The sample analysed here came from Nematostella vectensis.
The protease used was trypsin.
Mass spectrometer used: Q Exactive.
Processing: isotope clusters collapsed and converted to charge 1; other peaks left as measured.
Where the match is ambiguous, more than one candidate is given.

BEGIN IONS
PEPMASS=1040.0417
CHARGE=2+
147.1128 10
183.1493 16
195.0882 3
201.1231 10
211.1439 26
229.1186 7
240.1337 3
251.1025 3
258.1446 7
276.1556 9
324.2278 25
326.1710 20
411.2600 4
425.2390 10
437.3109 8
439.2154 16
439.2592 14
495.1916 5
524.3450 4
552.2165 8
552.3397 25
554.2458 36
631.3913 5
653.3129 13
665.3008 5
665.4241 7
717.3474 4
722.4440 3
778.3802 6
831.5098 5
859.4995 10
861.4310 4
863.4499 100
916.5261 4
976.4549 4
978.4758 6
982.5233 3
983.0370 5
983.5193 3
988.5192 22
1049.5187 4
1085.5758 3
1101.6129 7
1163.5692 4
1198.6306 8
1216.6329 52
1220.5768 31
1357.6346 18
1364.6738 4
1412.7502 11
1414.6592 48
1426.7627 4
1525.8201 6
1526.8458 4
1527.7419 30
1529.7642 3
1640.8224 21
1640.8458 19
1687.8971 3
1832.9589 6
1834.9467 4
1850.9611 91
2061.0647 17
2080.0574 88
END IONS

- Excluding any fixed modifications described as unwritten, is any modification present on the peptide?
  Negative.

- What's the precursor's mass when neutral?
  2078.069 Da [(m/z − 1.00728) × 2].

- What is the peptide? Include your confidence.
  DIPILLGHGNADPLVDYEK
Probability correct: 0.99
Runners-up: n/a

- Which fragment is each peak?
  y1+ at 147.1128, int. IP-CO at 183.1493, int. GH at 195.0882, a2+ at 201.1231, int. IP at 211.1439, b2+ at 229.1186, y2-H2O+ at 258.1446, y2+ at 276.1556, int. IPI at 324.2278, b3+ at 326.1710, a4+ at 411.2600, int. DPLV at 425.2390, int. IPIL at 437.3109, y3+ at 439.2154, b4+ at 439.2592, a5+ at 524.3450, b5+ at 552.3397, y4+ at 554.2458, int. PILLGH at 631.3913, y5+ at 653.3129, b6+ at 665.4241, int. PLVDYE at 717.3474, b7+ at 722.4440, a8+ at 831.5098, b8+ at 859.4995, y7+ at 863.4499, b9+ at 916.5261, y8+ at 978.4758, y18++ at 982.5233, y9+ at 1049.5187, b11+ at 1101.6129, y10+ at 1163.5692, b12-H2O+ at 1198.6306, b12+ at 1216.6329, y11+ at 1220.5768, y12+ at 1357.6346, y13+ at 1414.6592, b14+ at 1426.7627, b15+ at 1525.8201, y14+ at 1527.7419, y15+ at 1640.8224, b16+ at 1640.8458, y17-H2O+ at 1832.9589, y17+ at 1850.9611

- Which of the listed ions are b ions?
  b2, b3, b4, b5, b6, b7, b8, b9, b11, b12, b14, b15 and b16.

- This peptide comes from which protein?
  palmitoyl-protein hydrolase (NEMVEDRAFT_v1g230518, A7SM87), residues 153 to 171.

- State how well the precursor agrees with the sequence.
  Error +0.2 ppm vs. calculated m/z 1040.0415.